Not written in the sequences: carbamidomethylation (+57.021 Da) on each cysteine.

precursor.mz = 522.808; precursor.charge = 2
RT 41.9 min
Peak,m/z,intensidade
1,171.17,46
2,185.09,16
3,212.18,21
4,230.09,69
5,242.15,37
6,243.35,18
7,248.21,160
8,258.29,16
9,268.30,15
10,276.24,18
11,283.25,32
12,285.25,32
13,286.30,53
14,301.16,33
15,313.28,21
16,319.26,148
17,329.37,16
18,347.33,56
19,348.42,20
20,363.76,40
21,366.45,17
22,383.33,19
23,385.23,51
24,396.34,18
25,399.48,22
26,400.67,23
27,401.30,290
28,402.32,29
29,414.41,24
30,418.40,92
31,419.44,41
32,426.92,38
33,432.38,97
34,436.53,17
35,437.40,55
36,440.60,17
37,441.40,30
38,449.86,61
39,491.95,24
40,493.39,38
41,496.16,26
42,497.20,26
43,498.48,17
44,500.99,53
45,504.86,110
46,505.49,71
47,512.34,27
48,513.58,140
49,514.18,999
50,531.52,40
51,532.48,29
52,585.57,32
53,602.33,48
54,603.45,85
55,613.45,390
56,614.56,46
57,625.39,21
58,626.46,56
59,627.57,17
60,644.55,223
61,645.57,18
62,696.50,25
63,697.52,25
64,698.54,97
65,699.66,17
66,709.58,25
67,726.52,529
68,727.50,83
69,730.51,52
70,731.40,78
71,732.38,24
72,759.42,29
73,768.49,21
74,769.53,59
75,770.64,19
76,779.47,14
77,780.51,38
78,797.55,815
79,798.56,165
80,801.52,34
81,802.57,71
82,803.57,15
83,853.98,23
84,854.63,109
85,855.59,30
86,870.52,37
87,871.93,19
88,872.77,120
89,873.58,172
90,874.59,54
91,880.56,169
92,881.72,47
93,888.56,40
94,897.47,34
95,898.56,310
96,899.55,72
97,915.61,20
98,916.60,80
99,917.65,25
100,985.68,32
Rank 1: REDIVLATK
Estimated confidence: 98%
Mods: none
Explained intensity: 62%
Backbone bonds with an ion: 8 of 8
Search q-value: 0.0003
Order taken from the database: none
Ions assigned: 248.21 (y2), 286.30 (b2), 319.26 (y3), 401.30 (b3), 402.32 (b3 isotope), 414.41 (y4-H2O), 432.38 (y4), 514.18 (prec-H2O++), 531.52 (y5), 613.45 (b5), 614.56 (b5 isotope), 644.55 (y6), 645.57 (y6 isotope), 698.54 (a6), 726.52 (b6), 727.50 (b6 isotope), 769.53 (a7), 780.51 (b7-NH3), 797.55 (b7), 798.56 (b7 isotope), 880.56 (b8-H2O), 881.72 (b8-H2O isotope), 888.56 (y8), 898.56 (b8), 899.55 (b8 isotope)

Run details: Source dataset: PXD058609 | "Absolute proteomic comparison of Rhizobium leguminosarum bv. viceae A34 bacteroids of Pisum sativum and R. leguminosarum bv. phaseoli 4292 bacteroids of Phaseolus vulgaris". Peptides were generated by digestion with trypsin. Instrument = LTQ Orbitrap; fragmentation = CID. Expect fragment mass errors of up to 0.5 m/z.